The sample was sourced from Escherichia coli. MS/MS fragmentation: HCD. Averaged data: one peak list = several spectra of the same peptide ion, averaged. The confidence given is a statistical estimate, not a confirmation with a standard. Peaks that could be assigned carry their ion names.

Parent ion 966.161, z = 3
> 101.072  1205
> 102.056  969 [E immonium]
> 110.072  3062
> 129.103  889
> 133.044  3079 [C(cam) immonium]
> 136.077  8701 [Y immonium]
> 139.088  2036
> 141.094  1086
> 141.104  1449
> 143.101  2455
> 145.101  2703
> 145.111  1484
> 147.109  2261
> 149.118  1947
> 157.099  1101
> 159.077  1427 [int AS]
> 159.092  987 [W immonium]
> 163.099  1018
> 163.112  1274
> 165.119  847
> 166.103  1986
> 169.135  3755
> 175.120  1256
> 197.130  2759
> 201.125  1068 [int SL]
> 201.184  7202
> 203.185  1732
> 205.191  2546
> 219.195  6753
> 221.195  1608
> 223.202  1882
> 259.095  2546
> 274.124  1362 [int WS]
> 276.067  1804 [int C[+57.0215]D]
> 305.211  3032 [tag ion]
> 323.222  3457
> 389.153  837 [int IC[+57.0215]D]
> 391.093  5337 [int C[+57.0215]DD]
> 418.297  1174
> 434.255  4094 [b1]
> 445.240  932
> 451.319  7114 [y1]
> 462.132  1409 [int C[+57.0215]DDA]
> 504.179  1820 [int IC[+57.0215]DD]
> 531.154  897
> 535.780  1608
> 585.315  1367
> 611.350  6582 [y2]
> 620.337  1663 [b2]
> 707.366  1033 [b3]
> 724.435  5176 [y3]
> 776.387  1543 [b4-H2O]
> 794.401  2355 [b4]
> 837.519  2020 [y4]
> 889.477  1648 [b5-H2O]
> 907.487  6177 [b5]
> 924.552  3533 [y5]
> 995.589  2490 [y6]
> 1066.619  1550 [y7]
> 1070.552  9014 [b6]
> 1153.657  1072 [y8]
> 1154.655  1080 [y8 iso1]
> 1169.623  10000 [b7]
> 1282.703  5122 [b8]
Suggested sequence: [+304.2054]-EWSSLYVIC[+57.0215]DDASAASLLC[+57.0215]K[+304.2054]
Confidence: confident, 99%
Alternative assignments: none in contention
Molecular formula: C113[13C]14H202N30[15N]2O40S2; Calculated mass: 2895.4608 Da; Intensity explained: 61%; Cleavages seen: 16 of 19; Protein's organism: Escherichia coli; Order not shown by the fragments: C9-A12